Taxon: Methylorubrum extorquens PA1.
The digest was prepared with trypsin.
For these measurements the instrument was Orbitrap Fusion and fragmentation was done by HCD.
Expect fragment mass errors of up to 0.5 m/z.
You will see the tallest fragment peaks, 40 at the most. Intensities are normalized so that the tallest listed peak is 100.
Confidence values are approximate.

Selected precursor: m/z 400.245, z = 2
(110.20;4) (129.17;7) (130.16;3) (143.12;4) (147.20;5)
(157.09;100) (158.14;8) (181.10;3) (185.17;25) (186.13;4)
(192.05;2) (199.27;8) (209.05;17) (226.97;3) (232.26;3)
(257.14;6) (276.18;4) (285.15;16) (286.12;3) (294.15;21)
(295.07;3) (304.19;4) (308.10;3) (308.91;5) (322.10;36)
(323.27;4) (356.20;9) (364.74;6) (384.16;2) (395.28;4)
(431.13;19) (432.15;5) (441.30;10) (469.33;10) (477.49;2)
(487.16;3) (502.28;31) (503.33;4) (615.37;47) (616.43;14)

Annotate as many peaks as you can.
147.20 [y1] | 294.15 [y2] | 431.13 [y3] | 502.28 [y4] | 615.37 [y5] | 364.74 [y6^2] | 185.17 [b2] | 129.17 [y1-H2O] | 276.18 [y2-H2O] | 157.09 [a2] | 110.20 [immonium H] | 432.15 [y3 iso1] | 503.33 [y4 iso1] | 616.43 [y5 iso1]

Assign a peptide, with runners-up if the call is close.
ALLAHFK 0.99